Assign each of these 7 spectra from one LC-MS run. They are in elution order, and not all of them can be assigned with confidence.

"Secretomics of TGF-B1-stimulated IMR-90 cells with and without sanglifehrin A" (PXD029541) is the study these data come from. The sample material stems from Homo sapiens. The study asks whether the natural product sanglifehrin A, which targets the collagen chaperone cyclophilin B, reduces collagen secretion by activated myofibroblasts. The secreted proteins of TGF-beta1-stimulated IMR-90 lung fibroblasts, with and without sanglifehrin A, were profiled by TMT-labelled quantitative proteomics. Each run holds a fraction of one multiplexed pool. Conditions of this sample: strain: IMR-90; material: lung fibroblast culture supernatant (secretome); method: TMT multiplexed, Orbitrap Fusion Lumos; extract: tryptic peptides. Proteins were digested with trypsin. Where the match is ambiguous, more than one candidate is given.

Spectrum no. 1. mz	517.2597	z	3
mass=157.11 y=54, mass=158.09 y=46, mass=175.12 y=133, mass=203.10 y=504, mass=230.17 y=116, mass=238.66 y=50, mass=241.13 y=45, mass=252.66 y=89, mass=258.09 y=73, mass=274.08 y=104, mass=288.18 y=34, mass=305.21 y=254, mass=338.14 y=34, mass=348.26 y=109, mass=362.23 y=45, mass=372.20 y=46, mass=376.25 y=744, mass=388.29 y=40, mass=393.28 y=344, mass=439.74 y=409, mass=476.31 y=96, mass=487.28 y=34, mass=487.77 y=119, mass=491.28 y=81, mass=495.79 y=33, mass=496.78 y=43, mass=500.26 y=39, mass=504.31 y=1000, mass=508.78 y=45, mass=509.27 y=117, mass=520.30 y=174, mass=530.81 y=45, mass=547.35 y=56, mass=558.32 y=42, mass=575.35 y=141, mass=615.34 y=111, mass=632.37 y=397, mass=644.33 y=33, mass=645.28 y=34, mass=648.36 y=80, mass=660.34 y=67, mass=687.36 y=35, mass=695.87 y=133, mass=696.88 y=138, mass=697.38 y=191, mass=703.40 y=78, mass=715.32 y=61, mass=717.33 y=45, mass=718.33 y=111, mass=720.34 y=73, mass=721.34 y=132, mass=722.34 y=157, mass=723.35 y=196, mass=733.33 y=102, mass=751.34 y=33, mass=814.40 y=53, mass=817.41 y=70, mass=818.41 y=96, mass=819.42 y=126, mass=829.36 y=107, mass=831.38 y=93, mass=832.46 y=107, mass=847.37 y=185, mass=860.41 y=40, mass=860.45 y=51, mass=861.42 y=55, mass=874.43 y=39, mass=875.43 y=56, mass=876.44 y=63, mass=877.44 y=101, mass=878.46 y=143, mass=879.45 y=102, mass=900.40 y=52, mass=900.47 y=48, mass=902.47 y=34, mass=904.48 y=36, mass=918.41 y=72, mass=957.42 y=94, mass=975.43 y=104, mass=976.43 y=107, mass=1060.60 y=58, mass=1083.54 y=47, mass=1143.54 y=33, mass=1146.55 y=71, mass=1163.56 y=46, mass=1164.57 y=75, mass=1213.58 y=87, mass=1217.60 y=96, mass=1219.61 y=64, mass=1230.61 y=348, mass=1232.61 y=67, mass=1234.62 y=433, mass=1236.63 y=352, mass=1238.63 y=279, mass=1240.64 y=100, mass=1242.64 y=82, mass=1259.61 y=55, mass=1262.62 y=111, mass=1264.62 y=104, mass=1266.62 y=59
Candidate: [TMTpro]-AQAGANTRP[Oxidation]C[Carbamidomethyl]PS
Confidence in the match: likely, 70%
Other candidates: anything else - long shot, 30%
Peaks accounted for:
y2: 203.10
whole tag: 305.21
a1: 348.26
NTR internal: 372.20
b1: 376.25
a2: 476.31
b2-NH3: 487.28
b2: 504.31
a3: 547.35
b3-NH3: 558.32
b3: 575.35
b4-NH3: 615.34
b4: 632.37
b5: 703.40
y6-H2O: 715.32
y6: 733.33
y7-H2O: 829.36
y7: 847.37
y8-H2O: 900.40
y8: 918.41
y9-H2O: 957.42
y9: 975.43
y9 iso1: 976.43

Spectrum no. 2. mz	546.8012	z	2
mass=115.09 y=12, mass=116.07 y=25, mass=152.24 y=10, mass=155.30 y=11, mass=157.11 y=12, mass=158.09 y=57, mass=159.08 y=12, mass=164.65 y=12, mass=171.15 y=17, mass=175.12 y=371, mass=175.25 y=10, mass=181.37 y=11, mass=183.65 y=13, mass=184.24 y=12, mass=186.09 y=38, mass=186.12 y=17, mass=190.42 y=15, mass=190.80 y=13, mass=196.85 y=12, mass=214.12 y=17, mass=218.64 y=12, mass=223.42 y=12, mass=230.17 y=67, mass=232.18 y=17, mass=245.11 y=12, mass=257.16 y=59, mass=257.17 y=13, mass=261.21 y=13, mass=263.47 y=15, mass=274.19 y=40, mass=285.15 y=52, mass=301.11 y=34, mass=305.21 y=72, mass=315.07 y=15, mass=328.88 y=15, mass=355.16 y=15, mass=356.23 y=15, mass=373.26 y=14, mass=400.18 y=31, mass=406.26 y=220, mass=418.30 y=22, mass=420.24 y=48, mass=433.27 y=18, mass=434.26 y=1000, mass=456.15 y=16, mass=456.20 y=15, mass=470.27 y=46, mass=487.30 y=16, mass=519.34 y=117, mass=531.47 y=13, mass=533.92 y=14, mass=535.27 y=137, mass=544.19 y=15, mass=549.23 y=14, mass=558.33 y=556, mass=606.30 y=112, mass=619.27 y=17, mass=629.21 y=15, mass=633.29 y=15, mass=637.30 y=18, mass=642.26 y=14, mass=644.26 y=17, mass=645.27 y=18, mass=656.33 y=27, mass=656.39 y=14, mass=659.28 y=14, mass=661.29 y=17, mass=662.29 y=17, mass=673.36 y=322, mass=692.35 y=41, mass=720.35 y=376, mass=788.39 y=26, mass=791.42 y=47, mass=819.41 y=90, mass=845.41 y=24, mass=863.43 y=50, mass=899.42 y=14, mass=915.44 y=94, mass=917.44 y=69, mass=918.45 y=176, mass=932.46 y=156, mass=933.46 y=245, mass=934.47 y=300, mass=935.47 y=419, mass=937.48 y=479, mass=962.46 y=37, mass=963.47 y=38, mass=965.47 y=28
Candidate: [TMTpro]-DDANVVR
Confidence in the match: near certain, 99%
Modified residues: a TMTpro tag on the N-terminus | Cleavage: one end was not made by the enzyme
Peaks accounted for:
y1-H2O: 157.11
y1-NH3: 158.09
y1: 175.12
y2-NH3: 257.16
y2: 274.19
ANV internal: 285.15
DAN internal: 301.11
whole tag: 305.21
y3-NH3: 356.23
y3: 373.26
DANV internal: 400.18
b1: 420.24
y4-NH3: 470.27
y4: 487.30
b2: 535.27
y5: 558.33
b3: 606.30
y6-NH3: 656.33
y6: 673.36
a4: 692.35
b4: 720.35
a5: 791.42
b5: 819.41

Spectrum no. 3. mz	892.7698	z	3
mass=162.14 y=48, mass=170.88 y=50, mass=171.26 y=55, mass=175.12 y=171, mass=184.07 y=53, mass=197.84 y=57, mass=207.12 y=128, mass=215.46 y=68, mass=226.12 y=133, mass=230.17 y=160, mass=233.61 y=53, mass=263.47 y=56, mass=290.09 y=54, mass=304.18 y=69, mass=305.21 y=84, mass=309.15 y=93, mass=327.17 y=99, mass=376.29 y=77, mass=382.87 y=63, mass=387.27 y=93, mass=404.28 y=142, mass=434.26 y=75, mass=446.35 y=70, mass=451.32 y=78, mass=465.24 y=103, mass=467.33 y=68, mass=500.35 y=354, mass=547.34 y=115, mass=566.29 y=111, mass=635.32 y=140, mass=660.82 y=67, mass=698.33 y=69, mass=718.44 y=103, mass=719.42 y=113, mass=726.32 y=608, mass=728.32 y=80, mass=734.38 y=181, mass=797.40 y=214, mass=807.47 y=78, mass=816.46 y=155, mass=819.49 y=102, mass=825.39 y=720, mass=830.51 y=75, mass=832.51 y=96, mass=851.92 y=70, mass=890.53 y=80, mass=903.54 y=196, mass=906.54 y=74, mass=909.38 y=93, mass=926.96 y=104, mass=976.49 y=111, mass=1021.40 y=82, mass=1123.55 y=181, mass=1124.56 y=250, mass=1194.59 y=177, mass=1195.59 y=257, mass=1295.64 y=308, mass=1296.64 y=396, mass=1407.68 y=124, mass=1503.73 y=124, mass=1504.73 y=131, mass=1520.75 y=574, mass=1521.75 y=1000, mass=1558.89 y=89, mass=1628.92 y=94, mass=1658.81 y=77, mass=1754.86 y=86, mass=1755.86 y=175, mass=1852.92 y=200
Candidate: [TMTpro]-C[Carbamidomethyl]TC[Carbamidomethyl]VPPHPQTAFC[Carbamidomethyl]NSDLVIR
Confidence in the match: near certain, 99%
Modified residues: a TMTpro tag on the N-terminus, carbamidomethylation on C1, carbamidomethylation on C3 and carbamidomethylation on C13 | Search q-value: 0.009 | Cleavage: one end was not made by the enzyme
Peaks accounted for:
y1: 175.12
whole tag: 305.21
PQT-H2O internal: 309.15
PQT internal: 327.17
y3: 387.27
b1: 465.24
y4: 500.35
b2: 566.29
a3: 698.33
b3: 726.32
a4: 797.40
y7: 816.46
b4: 825.39
y8: 976.49
y9: 1123.55
y9 iso1: 1124.56
y10: 1194.59
y10 iso1: 1195.59
y11: 1295.64
y11 iso1: 1296.64
y13-NH3: 1503.73
y13-NH3 iso1: 1504.73
y13: 1520.75
y13 iso1: 1521.75
y15: 1754.86
y15 iso1: 1755.86

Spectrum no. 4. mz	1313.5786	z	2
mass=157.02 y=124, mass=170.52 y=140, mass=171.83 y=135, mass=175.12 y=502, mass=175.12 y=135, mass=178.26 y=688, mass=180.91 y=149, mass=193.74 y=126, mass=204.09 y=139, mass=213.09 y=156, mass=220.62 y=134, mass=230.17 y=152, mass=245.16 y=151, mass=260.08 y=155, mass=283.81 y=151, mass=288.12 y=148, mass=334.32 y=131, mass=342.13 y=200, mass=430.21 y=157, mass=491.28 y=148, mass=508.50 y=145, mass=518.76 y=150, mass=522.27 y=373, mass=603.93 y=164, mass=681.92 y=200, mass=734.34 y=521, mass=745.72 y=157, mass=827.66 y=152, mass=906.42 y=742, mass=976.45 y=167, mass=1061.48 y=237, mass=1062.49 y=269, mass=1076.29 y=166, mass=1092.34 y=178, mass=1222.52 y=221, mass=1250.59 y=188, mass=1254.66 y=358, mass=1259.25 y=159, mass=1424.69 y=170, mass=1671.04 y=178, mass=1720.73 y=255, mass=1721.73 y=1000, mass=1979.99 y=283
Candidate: [TMTpro]-GEGWGDPC[Carbamidomethyl]ELC[Carbamidomethyl]PTEPDEAFR
Confidence in the match: very likely, 90%
Modified residues: a TMTpro tag on the N-terminus, carbamidomethylation on C8 and carbamidomethylation on C11
Peaks accounted for:
y1: 175.12
EPD internal: 342.13
b2: 491.28
y4: 522.27
y6: 734.34
b6: 906.42
y9: 1061.48
y9 iso1: 1062.49
y14: 1720.73

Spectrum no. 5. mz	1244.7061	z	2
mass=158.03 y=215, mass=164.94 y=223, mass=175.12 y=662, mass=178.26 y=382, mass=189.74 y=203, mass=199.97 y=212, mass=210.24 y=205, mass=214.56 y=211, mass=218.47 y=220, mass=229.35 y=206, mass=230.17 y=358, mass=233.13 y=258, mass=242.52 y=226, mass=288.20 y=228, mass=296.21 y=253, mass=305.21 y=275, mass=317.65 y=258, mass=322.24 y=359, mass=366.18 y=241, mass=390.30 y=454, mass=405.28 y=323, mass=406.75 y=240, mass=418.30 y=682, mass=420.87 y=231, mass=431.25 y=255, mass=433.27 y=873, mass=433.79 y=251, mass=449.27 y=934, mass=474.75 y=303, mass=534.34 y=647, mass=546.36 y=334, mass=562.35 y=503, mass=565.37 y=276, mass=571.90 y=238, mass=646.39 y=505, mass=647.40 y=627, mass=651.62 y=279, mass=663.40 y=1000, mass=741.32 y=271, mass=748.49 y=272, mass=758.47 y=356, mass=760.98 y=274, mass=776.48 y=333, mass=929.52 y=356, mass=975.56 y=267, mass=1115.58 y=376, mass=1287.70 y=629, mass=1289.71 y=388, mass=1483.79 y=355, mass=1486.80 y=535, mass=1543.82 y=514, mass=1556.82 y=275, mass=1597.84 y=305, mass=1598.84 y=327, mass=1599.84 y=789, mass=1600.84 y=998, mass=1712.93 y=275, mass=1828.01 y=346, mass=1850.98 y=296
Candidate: unassigned

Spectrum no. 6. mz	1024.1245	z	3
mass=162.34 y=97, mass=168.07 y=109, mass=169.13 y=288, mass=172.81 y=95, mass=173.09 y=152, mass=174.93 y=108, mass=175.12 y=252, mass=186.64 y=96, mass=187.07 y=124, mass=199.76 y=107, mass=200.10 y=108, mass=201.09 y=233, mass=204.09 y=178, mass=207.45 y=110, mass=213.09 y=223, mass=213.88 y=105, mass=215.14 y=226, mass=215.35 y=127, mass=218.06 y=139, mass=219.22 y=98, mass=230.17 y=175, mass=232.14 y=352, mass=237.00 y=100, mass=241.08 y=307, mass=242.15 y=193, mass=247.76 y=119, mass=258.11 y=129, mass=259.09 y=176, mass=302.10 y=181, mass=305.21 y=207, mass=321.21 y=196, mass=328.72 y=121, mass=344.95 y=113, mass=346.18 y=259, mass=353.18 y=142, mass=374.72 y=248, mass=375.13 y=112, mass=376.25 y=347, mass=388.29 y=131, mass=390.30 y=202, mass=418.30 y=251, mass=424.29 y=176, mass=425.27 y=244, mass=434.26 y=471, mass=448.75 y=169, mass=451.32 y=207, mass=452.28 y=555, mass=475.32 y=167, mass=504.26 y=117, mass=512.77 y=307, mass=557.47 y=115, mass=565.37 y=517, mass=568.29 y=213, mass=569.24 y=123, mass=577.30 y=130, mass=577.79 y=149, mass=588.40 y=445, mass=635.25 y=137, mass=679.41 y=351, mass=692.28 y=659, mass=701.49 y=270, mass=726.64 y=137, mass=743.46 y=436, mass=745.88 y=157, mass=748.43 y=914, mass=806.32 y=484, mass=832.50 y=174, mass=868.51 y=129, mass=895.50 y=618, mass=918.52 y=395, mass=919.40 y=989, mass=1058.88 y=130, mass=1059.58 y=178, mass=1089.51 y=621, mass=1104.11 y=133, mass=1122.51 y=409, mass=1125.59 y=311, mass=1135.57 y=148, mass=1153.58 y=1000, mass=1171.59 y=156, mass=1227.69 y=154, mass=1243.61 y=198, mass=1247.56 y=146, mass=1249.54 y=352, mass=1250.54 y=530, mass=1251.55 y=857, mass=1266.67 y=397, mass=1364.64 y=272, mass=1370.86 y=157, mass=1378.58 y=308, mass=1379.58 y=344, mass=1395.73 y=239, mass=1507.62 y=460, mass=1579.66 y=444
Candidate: [TMTpro]-FLNS[Phospho]FEELQAEEC[Carbamidomethyl]GILNGC[Carbamidomethyl]ENGR
Confidence in the match: near certain, 99%
Modified residues: a TMTpro tag on the N-terminus, phosphorylation on S4, carbamidomethylation on C13 and carbamidomethylation on C19
Peaks accounted for:
AE-CO internal: 173.09
y1: 175.12
QA internal: 200.10
AE internal: 201.09
C[Carbamidomethyl]G internal: 218.06
y2: 232.14
EE-H2O internal: 241.08
LQ internal: 242.15
EE internal: 259.09
whole tag: 305.21
y3: 346.18
a1: 424.29
b1: 452.28
b2: 565.37
y5: 635.25
b3: 679.41
y6: 692.28
b4-H3PO4: 748.43
y7: 806.32
b5-H3PO4: 895.50
y8: 919.40
y10: 1089.51
b6: 1122.51
b7-H3PO4: 1153.58
y11: 1249.54
y11 iso1: 1250.54
b7: 1251.55
b8-H3PO4: 1266.67
b8: 1364.64
y12: 1378.58
y12 iso1: 1379.58
y13: 1507.62

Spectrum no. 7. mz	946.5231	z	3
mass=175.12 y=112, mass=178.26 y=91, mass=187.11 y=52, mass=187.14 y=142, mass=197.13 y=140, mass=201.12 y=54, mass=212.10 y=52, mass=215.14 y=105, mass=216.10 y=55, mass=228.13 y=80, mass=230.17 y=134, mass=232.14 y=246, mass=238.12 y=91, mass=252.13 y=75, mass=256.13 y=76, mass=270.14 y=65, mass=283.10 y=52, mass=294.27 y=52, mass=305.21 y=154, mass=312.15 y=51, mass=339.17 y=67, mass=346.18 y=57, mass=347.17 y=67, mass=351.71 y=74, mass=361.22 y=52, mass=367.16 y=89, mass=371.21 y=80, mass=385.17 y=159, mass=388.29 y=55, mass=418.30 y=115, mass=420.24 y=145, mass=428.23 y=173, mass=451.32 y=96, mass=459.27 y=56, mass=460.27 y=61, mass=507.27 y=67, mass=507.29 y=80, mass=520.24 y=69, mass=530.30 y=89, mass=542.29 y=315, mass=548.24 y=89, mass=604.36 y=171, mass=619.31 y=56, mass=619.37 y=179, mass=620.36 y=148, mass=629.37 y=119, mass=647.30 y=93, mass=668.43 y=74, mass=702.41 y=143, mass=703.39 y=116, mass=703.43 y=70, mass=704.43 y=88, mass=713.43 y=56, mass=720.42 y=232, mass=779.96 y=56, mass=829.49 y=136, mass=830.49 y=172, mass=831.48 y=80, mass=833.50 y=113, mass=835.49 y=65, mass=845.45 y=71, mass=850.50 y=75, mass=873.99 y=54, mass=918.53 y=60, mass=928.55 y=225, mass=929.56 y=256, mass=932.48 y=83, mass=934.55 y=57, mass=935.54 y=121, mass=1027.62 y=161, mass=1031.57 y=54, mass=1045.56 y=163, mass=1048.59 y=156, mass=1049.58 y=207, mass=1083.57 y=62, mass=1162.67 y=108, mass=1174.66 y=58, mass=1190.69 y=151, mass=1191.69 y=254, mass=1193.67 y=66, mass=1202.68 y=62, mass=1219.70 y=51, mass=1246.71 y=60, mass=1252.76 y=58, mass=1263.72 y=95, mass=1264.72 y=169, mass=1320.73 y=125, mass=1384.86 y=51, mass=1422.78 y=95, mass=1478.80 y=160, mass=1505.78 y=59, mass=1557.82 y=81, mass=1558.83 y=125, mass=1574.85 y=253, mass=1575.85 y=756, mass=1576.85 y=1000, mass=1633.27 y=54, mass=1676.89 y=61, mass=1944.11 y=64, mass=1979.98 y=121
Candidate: [TMTpro]-NSITLTN[Deamidated]LTPGTEYVVSIVALNGR
Confidence in the match: very likely, 85%
Other candidates: [TMTpro]-N[Deamidated]SITLTNLTPGTEYVVSIVALNGR - long shot, 5%
Modified residues: a TMTpro tag on the N-terminus and deamidation on N7 | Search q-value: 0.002
Peaks accounted for for the leading candidate:
y1: 175.12
y2: 232.14
TPG-H2O internal: 238.12
TPG internal: 256.13
whole tag: 305.21
y3: 346.18
PGTE internal: 385.17
y4: 459.27
y5: 530.30
PGTEY internal: 548.24
b3: 619.37
y6: 629.37
PGTEYV internal: 647.30
b4-H2O: 702.41
b4-NH3: 703.39
b4: 720.42
y8: 829.49
b5: 833.50
y9: 928.55
y9 iso1: 929.56
b6: 934.55
y10: 1027.62
b7-H2O: 1031.57
b7: 1049.58
b8: 1162.67
y11: 1190.69
b9: 1263.72
y15-NH3: 1557.82
y15: 1574.85